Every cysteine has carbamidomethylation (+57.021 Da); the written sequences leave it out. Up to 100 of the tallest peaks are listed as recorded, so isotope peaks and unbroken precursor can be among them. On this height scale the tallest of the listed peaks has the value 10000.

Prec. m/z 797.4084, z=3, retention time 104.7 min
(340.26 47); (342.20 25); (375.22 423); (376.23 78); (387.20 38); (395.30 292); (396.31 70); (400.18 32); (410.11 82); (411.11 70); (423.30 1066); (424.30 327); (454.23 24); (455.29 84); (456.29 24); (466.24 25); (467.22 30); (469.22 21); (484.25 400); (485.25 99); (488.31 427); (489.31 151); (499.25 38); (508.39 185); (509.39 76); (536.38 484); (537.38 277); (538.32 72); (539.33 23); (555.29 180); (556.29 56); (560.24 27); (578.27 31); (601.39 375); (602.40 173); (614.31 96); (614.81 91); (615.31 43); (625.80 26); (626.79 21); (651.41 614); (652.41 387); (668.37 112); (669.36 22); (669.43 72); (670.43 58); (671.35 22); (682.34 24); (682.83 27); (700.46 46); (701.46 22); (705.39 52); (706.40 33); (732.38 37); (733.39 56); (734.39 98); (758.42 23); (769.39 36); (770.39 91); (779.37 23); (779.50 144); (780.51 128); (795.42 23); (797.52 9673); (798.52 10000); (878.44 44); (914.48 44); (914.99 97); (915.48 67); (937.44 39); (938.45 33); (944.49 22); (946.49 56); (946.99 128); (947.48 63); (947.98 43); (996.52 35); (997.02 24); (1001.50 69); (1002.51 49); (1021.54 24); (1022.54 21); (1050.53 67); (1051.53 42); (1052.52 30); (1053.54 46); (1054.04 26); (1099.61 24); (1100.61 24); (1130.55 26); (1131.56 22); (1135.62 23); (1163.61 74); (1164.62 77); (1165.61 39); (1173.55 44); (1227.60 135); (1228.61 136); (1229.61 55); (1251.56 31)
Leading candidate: unidentified
Observed mass: 2389.203 Da

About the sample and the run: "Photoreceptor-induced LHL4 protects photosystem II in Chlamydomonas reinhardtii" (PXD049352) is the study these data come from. Organism(s): Chlamydomonas reinhardtii. Enzyme: trypsin. Spectra were acquired on Orbitrap Exploris 480.